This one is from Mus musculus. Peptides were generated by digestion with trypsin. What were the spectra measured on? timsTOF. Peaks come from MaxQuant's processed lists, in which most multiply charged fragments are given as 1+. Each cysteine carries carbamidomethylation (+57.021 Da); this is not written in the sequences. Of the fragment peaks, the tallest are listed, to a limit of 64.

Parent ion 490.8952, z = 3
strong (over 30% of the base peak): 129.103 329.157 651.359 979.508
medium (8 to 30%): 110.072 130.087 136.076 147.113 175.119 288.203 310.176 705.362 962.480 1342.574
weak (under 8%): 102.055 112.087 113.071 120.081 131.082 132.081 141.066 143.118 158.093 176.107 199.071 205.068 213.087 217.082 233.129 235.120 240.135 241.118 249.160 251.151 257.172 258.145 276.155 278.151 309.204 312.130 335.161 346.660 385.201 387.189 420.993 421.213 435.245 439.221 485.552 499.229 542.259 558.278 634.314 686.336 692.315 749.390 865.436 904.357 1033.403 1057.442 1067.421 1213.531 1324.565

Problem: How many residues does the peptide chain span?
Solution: Length: 12 residues.

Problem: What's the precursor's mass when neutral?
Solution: Computed: 1469.664 Da. Method: (m/z − 1.00728) × 3.

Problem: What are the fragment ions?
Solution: 147.11 = y_1 +K, 310.18 = y_2 +Y, 439.22 = y_3 +E, 499.23 = y_8^2+, 1213.53 = y_10 +SE, 1342.57 = y_11 +E, 258.15 = b_2 +KE, 1324.57 = b_11, 129.10 = y_1-H2O, 130.09 = y_1-NH3, 421.21 = y_3-H2O, 240.14 = b_2-H2O, 241.12 = b_2-NH3, 102.06 = imm E, 112.09 = imm R-NH3, 136.08 = imm Y

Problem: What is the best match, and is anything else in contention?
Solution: KESEASREDEYK
Confidence in the match: 99%

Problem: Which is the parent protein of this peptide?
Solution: Protein phosphatase 1 regulatory subunit 12A (Ppp1r12a, Q9DBR7), residues 742 to 753.

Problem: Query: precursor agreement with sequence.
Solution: Taking 490.8951 as the calculated m/z, the error equals +0.2 ppm.